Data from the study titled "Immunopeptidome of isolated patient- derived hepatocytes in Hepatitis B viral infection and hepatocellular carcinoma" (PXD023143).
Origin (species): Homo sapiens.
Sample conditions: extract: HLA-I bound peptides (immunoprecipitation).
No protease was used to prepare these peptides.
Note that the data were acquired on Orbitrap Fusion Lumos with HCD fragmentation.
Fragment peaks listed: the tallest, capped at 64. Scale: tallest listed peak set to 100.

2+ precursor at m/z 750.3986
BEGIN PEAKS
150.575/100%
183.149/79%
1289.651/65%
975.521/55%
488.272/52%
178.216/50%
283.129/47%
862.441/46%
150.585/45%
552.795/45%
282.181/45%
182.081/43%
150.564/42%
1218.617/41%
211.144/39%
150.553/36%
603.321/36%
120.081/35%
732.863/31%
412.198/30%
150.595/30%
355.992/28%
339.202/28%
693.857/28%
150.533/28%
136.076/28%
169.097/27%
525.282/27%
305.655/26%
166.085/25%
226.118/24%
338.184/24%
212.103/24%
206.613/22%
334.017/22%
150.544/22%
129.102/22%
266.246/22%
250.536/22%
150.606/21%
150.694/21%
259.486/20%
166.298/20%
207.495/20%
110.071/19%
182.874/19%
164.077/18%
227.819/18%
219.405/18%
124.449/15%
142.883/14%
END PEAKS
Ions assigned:
110.07	immonium H
136.08	immonium Y
182.08	y1
183.15	a2
211.14	b2
226.12	PAG internal
282.18	b3
283.13	y2
338.18	LSH internal
339.20	b4
412.20	PAGW internal
488.27	b9^2+
525.28	b5
693.86	y12^2+
975.52	y8
1218.62	y10
1289.65	y11
Top candidate: LPAGWILSHLETY 0.99
Modified residues: none
Formula: C72H106N16O19
Monoisotopic mass: 1498.7820 Da
Bond coverage: 8 of 12
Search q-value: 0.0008
Protein match: Cytochrome c oxidase subunit 8A, mitochondrial (COX8A, P10176)
Protein positions: 53-65
Measured neutral mass: 1498.783 Da